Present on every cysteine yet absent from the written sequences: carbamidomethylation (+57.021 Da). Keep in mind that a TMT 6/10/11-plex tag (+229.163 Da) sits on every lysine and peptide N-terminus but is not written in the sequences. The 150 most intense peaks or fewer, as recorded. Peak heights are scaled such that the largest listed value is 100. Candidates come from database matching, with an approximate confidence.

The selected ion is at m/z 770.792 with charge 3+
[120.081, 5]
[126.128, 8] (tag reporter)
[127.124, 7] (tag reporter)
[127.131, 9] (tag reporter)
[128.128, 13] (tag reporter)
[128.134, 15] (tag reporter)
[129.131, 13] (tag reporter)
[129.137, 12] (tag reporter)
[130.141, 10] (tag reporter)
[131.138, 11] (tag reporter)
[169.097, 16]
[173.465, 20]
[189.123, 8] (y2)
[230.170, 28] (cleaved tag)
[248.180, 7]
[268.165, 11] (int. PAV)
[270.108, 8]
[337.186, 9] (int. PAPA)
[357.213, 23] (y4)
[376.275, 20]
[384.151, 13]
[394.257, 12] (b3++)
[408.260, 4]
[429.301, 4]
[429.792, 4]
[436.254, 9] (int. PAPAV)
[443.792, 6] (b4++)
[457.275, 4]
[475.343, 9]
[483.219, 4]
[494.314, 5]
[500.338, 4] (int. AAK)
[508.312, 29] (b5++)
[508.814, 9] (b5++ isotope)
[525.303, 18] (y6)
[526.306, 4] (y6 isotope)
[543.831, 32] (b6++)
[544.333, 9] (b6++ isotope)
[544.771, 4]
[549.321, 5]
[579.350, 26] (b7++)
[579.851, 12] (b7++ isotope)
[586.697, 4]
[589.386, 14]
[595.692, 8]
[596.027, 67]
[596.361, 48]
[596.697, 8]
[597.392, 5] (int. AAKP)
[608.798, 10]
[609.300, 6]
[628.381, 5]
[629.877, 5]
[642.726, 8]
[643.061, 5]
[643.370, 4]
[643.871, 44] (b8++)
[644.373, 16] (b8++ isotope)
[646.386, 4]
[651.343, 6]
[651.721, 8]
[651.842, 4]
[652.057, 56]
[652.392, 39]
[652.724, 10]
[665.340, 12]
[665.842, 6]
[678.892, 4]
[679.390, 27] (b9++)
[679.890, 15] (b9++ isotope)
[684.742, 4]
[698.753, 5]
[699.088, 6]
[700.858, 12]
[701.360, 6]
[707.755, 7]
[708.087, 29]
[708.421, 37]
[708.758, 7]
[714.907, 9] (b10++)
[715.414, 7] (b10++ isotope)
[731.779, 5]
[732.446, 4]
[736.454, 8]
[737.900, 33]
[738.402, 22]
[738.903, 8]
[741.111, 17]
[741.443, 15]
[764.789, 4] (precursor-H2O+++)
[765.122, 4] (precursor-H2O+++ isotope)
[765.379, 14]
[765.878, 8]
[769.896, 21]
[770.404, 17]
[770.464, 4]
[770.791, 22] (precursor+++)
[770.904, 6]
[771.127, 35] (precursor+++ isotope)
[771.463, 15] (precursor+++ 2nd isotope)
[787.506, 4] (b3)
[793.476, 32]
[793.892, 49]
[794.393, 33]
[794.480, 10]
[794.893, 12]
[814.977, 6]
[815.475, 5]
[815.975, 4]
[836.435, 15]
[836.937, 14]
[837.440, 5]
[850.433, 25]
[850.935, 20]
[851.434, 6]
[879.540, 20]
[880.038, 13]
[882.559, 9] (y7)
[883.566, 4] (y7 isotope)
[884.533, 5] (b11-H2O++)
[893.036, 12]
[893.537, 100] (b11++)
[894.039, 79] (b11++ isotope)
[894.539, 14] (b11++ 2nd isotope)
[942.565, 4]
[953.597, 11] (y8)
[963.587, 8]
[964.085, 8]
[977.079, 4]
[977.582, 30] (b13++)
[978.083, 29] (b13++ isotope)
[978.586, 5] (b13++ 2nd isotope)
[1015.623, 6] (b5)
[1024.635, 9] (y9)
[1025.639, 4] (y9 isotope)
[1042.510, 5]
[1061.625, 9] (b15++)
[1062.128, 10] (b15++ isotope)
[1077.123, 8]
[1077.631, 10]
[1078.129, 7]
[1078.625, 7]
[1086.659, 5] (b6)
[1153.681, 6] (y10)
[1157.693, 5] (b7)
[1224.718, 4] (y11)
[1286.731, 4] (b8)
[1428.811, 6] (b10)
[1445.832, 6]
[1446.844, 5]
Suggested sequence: KAEVEAAEAAKPAPAVA
Confidence: almost certain, 99%
Monoisotopic mass: 2309.3563 Da
Share of listed intensity explained: 45%
Protein match: beta-glucosidase (CTHT_0070390, G0SHK8)
Species: Chaetomium thermophilum
Specificity: one end was not made by the enzyme
Stretches of unproven order: K1-E3, P12-A13, P14-A15, V16-A17

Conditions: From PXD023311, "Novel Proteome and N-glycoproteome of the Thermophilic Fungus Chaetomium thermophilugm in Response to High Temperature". Taxonomy: Thermochaetoides thermophila. Conditions of this sample: strain: CGMCC 3.17990; material: mycelium; medium: CCM medium; time: 3 days growth; temperature: 30, 50 and 55 °C mixed in one TMT set; fraction: 15. For digestion, trypsin was used. Instrument used: Q Exactive Plus. Fragmentation used: HCD.